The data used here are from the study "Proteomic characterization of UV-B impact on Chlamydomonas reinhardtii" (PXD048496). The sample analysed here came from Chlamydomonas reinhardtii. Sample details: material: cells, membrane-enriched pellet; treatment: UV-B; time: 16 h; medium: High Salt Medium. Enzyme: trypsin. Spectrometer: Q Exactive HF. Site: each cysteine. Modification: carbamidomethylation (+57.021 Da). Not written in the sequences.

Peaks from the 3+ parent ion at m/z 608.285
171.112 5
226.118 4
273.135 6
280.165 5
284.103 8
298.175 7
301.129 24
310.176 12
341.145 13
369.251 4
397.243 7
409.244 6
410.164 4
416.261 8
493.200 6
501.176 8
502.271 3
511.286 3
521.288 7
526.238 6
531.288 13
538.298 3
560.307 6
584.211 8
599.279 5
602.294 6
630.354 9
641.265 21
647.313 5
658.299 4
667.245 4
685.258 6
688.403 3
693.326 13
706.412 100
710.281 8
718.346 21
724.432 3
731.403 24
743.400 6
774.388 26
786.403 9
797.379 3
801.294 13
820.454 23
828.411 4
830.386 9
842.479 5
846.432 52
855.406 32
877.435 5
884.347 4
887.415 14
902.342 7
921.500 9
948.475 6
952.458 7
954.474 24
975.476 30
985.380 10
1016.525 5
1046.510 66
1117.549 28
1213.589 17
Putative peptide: YHPQDCTTNPSLVYK, 0.99
Molecular formula: C80H119N21O26S; Calculated monoisotopic mass: 1821.8356 Da; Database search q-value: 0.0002; Source protein: Transaldolase (CHLRE_01g032650v5, A0A2K3E6V1); Position in protein: 79-93; Neutral mass: 1821.833 Da
Ions assigned: {"a2": 273.135, "int. PSL-H2O": 280.165, "int. PSL": 298.175, "b2": 301.129, "y2": 310.176, "int. PQD": 341.145, "int. PSLV": 397.243, "y3": 409.244, "int. PQDC": 501.176, "b4": 526.238, "int. PSLVY": 560.307, "b5": 641.265, "y6-H2O": 688.403, "y6": 706.412, "b6": 801.294, "y7": 820.454, "y14(2+)": 830.386, "b7": 902.342, "y8": 921.500, "b8-H2O": 985.380}